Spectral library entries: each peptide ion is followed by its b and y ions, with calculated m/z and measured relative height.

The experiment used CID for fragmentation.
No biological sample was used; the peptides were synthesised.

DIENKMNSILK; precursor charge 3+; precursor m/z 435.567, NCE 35
474.2708[999] <y8²⁺>
229.1183[952] <b2>
600.2988[245] <b5>
574.3559[214] <y5>
417.2493[194] <y7²⁺>
460.3130[158] <y4>
187.1441[114] <y3²⁺>
358.1609[114] <b3>
260.1969[80] <y2>
373.2809[74] <y3>
705.3964[45] <y6>
353.2018[43] <y6²⁺>
595.3341[42] <y10²⁺>
579.7948[39] <b10²⁺>
147.1128[39] <y1>
287.6816[37] <y5²⁺>
466.7108[35] <b8²⁺>
472.2038[30] <b4>
366.1733[29] <b6²⁺>
300.6530[20] <b5²⁺>
731.3392[18] <b6>
833.4913[10] <y7>
932.4142[7] <b8>
1045.4983[5] <b9>
845.3822[3] <b7>

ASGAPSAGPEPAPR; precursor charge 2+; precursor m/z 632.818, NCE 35
489.7538[999] <y10²⁺>
978.5003[711] <y10>
723.3784[318] <y7>
440.2616[158] <y4>
666.3569[149] <y6>
287.1350[135] <b4>
542.2569[109] <b7>
825.3737[88] <b10>
794.4155[77] <y8>
553.7831[68] <y12²⁺>
993.4636[64] <b12>
599.2784[60] <b8>
272.1717[59] <y2>
525.2723[59] <y11²⁺>
881.4476[41] <y9>
441.2274[40] <y9²⁺>
216.0979[28] <b3>
471.2198[26] <b6>
597.2991[21] <y13²⁺>
384.1878[16] <b5>
1106.5588[12] <y12>
343.2088[6] <y3>
1090.5164[4] <b13>
569.3042[4] <y5>
922.4265[4] <b11>
696.3311[3] <b9>
1049.5375[2] <y11>
397.7114[1] <y8²⁺>

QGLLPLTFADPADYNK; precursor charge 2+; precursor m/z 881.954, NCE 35
1351.6528[999] <y12>
707.3359[546] <y6>
676.3301[302] <y12²⁺>
1040.4684[220] <y9>
1141.5160[217] <y10>
1056.5724[171] <b10>
822.3629[158] <y7>
299.1714[157] <b3>
412.2554[112] <b4>
893.4000[104] <y8>
732.8721[103] <y13²⁺>
1464.7369[90] <y13>
424.2191[56] <y3>
941.5455[34] <b9>
1254.6001[34] <y11>
1339.6892[33] <b13>
723.4399[30] <b7>
870.5084[29] <b8>
539.2460[28] <y4>
622.3923[22] <b6>
1224.6624[13] <b12>
1502.7526[11] <b14>
610.2831[10] <y5>
1616.7955[8] <b15>
509.3082[8] <b5>
261.1557[8] <y2>
789.4141[7] <y14²⁺>
1577.8210[5] <y14>
1634.8424[5] <y15>
447.2036[2] <y8²⁺>
1153.6252[2] <b11>
520.7378[1] <y9²⁺>
571.2617[1] <y10²⁺>

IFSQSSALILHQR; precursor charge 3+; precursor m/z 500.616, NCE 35
620.3439[999] <y11²⁺>
693.8781[194] <y12²⁺>
261.1598[106] <b2>
512.7985[34] <y9²⁺>
440.2365[33] <y3>
553.3205[32] <y4>
476.2504[31] <b4>
576.8278[29] <y10²⁺>
175.1190[19] <y1>
425.7665[15] <y7²⁺>
277.1639[15] <y4²⁺>
348.1918[12] <b3>
666.4045[10] <y5>
303.1775[9] <y2>
650.3144[7] <b6>
469.2825[7] <y8²⁺>
721.3515[5] <b7>
333.7059[5] <y5²⁺>
663.3643[4] <b12²⁺>
834.4356[3] <b8>
220.6219[3] <y3²⁺>
779.4886[3] <y6>
390.2480[2] <y6²⁺>
947.5197[2] <b9>
850.5258[1] <y7>
563.2824[1] <b5>
1060.6038[1] <b10>
937.5578[1] <y8>
1024.5898[1] <y9>

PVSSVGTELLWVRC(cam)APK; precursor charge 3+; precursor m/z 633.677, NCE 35
851.9509[999] <y15²⁺>
901.4851[116] <y16²⁺>
715.3846[105] <y12²⁺>
764.9189[50] <y13²⁺>
808.4349[42] <y14²⁺>
571.8288[17] <y9²⁺>
197.1284[17] <b2>
284.1605[11] <b3>
470.2609[11] <b5>
828.4323[9] <b15²⁺>
686.8739[9] <y11²⁺>
916.4822[8] <y7>
730.4028[7] <y6>
458.7447[7] <y7²⁺>
371.1925[7] <b4>
244.1656[7] <y2>
870.4567[4] <b9>
515.2867[4] <y8²⁺>
527.2824[4] <b6>
757.3727[4] <b8>
876.9587[3] <b16²⁺>
475.2333[3] <y4>
315.2027[2] <y3>
1142.6503[2] <y9>
1029.5663[2] <y8>
983.5408[2] <b10>
1169.6201[2] <b11>
316.1709[1] <y5²⁺>
636.3501[1] <y10²⁺>
1372.7406[1] <y11>
238.1203[1] <y4²⁺>
1268.6885[1] <b12>
1271.6929[1] <y10>
631.3344[1] <y5>
1424.7897[1] <b13>

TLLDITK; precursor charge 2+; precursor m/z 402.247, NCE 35
589.3555[999] <y5>
215.1390[357] <b2>
476.2715[74] <y4>
702.4396[24] <y6>
328.2231[24] <b3>
361.2445[15] <y3>
351.7234[10] <y6²⁺>
443.2500[10] <b4>
657.3818[6] <b6>
248.1605[6] <y2>
147.1128[4] <y1>
556.3341[4] <b5>
295.1814[2] <y5²⁺>